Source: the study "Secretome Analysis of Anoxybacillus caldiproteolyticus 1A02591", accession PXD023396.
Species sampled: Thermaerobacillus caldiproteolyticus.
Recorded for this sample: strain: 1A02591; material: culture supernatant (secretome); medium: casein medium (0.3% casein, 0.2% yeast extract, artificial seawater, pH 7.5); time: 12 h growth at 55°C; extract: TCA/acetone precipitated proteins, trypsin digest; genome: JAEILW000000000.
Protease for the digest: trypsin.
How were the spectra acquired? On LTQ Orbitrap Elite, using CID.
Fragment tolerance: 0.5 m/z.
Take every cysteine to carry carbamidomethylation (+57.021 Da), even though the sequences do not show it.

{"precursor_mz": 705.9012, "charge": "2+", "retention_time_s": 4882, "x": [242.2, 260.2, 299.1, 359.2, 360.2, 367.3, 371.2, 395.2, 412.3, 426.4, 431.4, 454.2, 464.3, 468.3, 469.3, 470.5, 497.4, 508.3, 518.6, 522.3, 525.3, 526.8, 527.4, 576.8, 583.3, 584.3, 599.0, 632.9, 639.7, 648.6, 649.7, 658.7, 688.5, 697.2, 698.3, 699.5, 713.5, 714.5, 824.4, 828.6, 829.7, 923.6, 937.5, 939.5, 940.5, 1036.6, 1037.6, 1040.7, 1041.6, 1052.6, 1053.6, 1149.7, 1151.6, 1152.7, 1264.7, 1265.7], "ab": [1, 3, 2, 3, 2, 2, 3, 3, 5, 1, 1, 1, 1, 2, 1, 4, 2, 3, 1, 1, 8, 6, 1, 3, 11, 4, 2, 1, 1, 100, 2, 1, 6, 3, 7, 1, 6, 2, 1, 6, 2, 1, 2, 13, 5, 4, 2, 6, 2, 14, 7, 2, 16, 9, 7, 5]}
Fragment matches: y2 +IK (260.2); y3 +V (359.2); y7 (713.5); y8 +D (828.6); y10 +PD (1040.7); y12 2+ +VR (648.6); b3 +DVR (371.2); b4 +P (468.3); b5 +D (583.3); b6 +D (698.3); b9 +LGA (939.5); b10 +I (1052.6); b10 2+ (526.8); b11 +V (1151.6); b12 +I (1264.7); y5-H2O (525.3); b5 iso1 (584.3); b6 iso1 (699.5); y7 iso1 (714.5); y8 iso1 (829.7); b9 iso1 (940.5); y10 iso1 (1041.6); b10 iso1 (1053.6); b11 iso1 (1152.7); b12 iso1 (1265.7)
Peptide: DVRPDDLGAIVIK - 0.99
PTMs: none; Elemental formula: C62H107N17O20; Monoisotopic mass: 1409.7878 Da; Matched intensity: 79%; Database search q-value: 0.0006; Organism: Thermaerobacillus caldiproteolyticus